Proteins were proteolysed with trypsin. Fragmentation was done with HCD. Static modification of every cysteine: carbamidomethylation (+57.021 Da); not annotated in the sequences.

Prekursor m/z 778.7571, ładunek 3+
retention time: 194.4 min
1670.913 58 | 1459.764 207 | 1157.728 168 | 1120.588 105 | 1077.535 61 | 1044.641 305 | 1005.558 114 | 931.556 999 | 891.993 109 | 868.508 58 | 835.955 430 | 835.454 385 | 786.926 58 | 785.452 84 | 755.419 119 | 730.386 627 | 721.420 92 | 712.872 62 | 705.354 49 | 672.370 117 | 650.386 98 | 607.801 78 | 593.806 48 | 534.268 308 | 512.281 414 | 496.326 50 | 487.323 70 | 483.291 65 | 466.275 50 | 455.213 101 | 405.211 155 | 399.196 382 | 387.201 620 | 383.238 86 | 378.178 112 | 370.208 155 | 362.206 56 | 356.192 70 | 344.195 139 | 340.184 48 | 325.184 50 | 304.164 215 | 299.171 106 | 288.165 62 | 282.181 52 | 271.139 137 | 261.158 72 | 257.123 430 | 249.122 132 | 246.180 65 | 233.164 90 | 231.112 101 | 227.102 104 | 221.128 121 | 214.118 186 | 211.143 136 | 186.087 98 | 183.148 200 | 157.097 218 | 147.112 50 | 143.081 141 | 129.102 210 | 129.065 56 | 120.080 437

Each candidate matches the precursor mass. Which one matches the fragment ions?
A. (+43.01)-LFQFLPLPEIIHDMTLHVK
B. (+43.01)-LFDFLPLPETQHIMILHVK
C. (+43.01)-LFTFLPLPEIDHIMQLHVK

Best fit: C

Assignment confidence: confident, 99%
Assignments: 120.080 (Imm-F); 129.102 (a1); 147.112 (y1); 157.097 (b1); 246.180 (y2); 304.164 (b2); 340.184 (LPE internal); 344.195 (TFL-H2O internal); 362.206 (TFL internal); 383.238 (y3); 387.201 (b3-H2O); 405.211 (b3); 455.213 (PEID internal); 496.326 (y4); 534.268 (b4-H2O); 705.354 (PEIDHI internal); 730.386 (y12^2); 755.419 (y6); 786.926 (y13^2); 835.454 (y14^2); 835.955 (y14^2 13C); 868.508 (y7); 891.993 (y15^2); 1005.558 (y8); 1120.588 (y9); 1459.764 (y12)